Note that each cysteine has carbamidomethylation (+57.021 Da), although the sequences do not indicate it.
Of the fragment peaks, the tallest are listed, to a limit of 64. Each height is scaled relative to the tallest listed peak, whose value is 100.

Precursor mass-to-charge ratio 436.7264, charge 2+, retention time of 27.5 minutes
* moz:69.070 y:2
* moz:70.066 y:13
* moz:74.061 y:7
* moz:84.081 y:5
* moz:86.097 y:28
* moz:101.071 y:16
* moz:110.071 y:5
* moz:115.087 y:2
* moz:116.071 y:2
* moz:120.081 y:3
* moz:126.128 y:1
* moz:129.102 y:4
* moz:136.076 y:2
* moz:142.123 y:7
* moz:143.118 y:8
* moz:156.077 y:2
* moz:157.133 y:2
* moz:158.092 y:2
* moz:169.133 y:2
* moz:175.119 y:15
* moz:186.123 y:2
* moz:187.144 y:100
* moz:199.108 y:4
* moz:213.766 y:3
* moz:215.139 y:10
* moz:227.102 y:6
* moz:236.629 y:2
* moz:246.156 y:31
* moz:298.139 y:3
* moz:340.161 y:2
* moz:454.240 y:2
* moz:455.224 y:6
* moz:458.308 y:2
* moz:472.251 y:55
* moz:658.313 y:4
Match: TIADPEAR, very likely, 95%
PTMs: none
Theoretical neutral mass: 871.4399 Da
Matched intensity: 80%
Bonds covered: 4 of 7
Precursor neutral mass: 871.438 Da
Stretches of unproven order: T1-I2, A3-D4, P5-E6
Fragment assignments: {"175.119": "y1 +R", "246.156": "y2 +A", "472.251": "y4 +PE", "236.629": "y4^2+", "658.313": "y6 +AD", "215.139": "b2 +TI", "158.092": "y1-17", "454.240": "y4-18", "455.224": "y4-17", "74.061": "a1", "187.144": "a2", "199.108": "int PE-28", "227.102": "int PE", "298.139": "int PEA", "70.066": "P immonium", "86.097": "L/I immonium"}

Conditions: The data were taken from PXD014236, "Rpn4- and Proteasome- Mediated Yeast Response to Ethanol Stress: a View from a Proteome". Organism(s): Saccharomyces cerevisiae. Sample details: medium: YPD. Protease for the digest: trypsin. Spectrometer: Q Exactive HF.